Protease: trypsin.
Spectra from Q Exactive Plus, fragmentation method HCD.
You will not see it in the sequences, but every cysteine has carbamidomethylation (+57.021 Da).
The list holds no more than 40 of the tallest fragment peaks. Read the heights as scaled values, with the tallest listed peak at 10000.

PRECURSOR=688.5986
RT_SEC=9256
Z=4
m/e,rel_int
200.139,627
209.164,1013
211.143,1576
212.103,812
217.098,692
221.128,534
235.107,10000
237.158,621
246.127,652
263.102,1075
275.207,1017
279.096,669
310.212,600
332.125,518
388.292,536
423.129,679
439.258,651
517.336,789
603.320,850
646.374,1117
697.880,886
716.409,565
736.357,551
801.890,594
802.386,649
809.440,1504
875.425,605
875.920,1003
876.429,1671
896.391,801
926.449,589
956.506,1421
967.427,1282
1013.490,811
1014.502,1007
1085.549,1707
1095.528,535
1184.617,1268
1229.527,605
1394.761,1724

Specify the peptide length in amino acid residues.
22 amino acid residues.

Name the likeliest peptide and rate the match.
{"DFCLNHLEEAKPLVEFYEEIKK": "99%"}

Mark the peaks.
- a2, 235.107
- y11, 1394.761
- y8, 1085.549
- internal-PL, 211.143
- y6, 809.440
- y7, 956.506
- y9, 1184.617
- y5, 646.374
- b2, 263.102
- y2, 275.207
- y11^2+, 697.880
- y4, 517.336
- b3, 423.129
- internal-PLVE, 439.258
- internal-AK, 200.139
- b10, 1229.527
- internal-PLV, 310.212
- y3, 388.292

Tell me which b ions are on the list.
b2, b3 and b10.